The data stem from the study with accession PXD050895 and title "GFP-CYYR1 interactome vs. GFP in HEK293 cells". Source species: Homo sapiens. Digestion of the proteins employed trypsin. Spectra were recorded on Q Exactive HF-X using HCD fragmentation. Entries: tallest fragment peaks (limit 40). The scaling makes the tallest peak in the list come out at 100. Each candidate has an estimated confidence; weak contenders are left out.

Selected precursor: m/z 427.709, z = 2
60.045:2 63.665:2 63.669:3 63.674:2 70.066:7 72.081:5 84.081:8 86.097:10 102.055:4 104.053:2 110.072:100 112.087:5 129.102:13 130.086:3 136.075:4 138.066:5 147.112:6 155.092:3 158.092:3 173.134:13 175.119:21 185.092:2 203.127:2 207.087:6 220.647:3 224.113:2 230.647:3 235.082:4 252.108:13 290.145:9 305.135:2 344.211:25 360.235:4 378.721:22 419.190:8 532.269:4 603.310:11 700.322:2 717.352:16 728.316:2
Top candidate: HNALEDR [high, 99%]
Share of listed intensity explained: 59%
Backbone bonds with an ion: 6 of 6
Protein match: Dynamin-like GTPase OPA1, mitochondrial (OPA1, O60313)
Taxon: Homo sapiens
Residues whose order the peaks leave open: none
Peak labels: 86.097 immonium L/I, 102.055 immonium E, 110.072 immonium H, 112.087 immonium R-NH3, 158.092 y1-NH3, 175.119 y1, 224.113 a2, 235.082 b2-NH3, 252.108 b2, 290.145 y2, 305.135 b3-H2O, 419.190 y3, 532.269 y4, 603.310 y5, 700.322 y6-NH3, 717.352 y6